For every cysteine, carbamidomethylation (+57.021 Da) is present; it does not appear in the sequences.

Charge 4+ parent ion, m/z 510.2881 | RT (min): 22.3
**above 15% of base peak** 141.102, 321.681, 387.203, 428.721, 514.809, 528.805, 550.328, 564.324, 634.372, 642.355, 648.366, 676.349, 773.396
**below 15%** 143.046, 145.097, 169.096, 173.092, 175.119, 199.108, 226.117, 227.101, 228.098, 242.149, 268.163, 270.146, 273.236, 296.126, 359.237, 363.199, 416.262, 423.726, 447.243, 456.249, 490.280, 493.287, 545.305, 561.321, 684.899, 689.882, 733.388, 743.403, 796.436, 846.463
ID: PRGPRPGVPAAAPATPEIQR
Assignment confidence: 90%
Could also be: none close
Mods: none | Chemical formula: C89H148N30O25 | Monoisotopic mass: 2037.1232 Da | Intensity explained: 60% | Organism: Caulobacter vibrioides | Measured neutral mass: 2037.123 Da | Specificity: one end was not made by the enzyme
Fragment assignments:
  175.119 y1
  416.262 y3
  545.305 y4
  642.355 y5
  321.681 y5^2
  743.403 y6
  456.249 y8^2
  493.287 b10^2
  528.805 b11^2
  564.324 b12^2
  648.366 b14^2
  363.199 y6-H2O^2
  796.436 y7-H2O
  447.243 y8-H2O^2
  689.882 b15-H2O^2
  141.102 internal PA-CO
  145.097 internal AT-CO
  169.096 internal PA
  173.092 internal AT
  199.108 internal TP
  227.101 internal PE
  242.149 internal IQ
  268.163 internal VPA
  270.146 internal PAT

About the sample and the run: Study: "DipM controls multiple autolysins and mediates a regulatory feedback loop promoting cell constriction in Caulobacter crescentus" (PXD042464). Origin (species): Caulobacter vibrioides. Sample details: strain: NA1000 derivative; material: cells; extract: anti-FLAG co-immunoprecipitation after formaldehyde crosslinking. The proteins had been digested by trypsin. These are HCD spectra acquired on Q Exactive Plus.